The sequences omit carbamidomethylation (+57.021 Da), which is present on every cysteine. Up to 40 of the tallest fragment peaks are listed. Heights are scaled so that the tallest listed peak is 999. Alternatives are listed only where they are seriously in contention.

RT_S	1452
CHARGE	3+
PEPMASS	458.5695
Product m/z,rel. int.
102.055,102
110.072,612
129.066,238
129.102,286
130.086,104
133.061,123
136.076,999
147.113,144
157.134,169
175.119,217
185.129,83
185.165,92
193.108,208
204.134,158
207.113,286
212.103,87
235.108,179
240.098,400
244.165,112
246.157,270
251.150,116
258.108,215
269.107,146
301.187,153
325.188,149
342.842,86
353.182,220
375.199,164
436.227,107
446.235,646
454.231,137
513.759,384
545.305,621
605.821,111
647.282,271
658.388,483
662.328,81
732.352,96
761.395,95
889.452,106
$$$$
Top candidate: YAIHQVAHSYGK
Confidence in the match: high, 99%
PTMs: none; Chemical formula: C63H92N18O17; Theoretical neutral mass: 1372.6888 Da; Precursor error: -1.5 ppm; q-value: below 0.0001
Ions assigned: imm. Y at 136.076, imm. H at 110.072, y9 2+ at 513.759, a2 at 207.113, y1-H2O at 129.102, b2 at 235.108, y2 at 204.134, y1 at 147.113, y4 at 454.231, y11 2+ at 605.821, y8 at 889.452, y1-NH3 at 130.086, y7 at 761.395, y9 3+ at 342.842, y6 at 662.328

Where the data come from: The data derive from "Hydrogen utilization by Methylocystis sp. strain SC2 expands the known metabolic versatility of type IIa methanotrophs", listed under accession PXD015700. The sample is from Methylocystis hydrogenophila. Conditions of this sample: strain: SC2; material: cells. Digestion was done with trypsin. Data acquired on Q Exactive.